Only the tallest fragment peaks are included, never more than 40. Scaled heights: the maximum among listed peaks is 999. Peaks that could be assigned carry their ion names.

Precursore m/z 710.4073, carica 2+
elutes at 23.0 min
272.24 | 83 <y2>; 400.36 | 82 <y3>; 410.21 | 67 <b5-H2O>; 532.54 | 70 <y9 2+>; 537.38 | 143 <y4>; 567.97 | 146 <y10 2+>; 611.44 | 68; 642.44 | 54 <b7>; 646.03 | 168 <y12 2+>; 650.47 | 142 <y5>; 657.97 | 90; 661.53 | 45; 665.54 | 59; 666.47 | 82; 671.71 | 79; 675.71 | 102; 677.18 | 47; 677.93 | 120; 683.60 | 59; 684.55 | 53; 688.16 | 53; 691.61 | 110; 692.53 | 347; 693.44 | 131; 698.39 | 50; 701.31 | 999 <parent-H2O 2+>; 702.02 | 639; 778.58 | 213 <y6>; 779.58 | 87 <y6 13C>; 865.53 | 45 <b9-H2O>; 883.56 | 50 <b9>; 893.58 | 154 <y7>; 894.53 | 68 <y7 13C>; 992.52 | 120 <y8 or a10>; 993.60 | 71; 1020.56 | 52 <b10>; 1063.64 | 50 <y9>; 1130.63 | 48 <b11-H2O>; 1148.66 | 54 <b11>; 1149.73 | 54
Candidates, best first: {"EGVAAVDKLHKPR": 0.99}
Mods: none
Formula: C62H106N20O18
Calculated monoisotopic mass: 1418.7994 Da
Error: +0.5 ppm
Intensity explained: 56%
Bonds covered: 9 of 12
Source protein: LEM domain-containing protein (A0A8W8LRI5)
Location: 43-55
Measured neutral mass: 1418.800 Da
Order taken from the database: G2-V3, A5-V6, P12-R13

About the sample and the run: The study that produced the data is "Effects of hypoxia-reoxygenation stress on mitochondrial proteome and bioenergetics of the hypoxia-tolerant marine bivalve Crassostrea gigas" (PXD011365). Organism(s): Magallana gigas. Experimental condition: material: gill mitochondria; extract: phosphoprotein-enriched mitochondrial proteins. Protein digestion was performed with trypsin. Fragmentation type: CID. Fragment masses are of low resolution, good to about 0.5 m/z.